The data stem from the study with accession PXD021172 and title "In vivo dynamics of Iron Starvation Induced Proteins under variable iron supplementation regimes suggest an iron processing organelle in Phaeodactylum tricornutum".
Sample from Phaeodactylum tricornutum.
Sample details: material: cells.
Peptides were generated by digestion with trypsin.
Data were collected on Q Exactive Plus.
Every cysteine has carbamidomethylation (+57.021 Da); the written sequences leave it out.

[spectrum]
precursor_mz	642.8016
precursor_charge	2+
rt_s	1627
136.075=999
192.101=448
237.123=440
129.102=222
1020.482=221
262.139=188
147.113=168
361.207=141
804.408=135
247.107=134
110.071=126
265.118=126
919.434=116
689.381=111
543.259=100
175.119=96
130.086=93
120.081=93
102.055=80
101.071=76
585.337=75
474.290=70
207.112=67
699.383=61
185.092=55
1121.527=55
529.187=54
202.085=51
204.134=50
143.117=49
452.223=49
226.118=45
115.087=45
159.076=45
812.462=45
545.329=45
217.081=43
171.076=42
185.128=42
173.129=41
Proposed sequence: YTTDDGSALVDK
Match probability: 0.99
Other candidates: none close
Elemental formula: C54H85N13O23; Monoisotopic mass: 1283.5881 Da; Species: Phaeodactylum tricornutum; Neutral mass: 1283.589 Da; Order taken from the database: G6-S7
Annotated peaks: 147.11 y1, 262.14 y2, 361.21 y3, 474.29 y4, 545.33 y5, 689.38 y7, 804.41 y8, 919.43 y9, 1020.48 y10, 1121.53 y11, 265.12 b2, 129.10 y1-H2O, 130.09 y1-NH3, 247.11 b2-H2O, 237.12 a2, 159.08 internal SA, 185.13 internal AL, 217.08 internal TD, 136.08 imm Y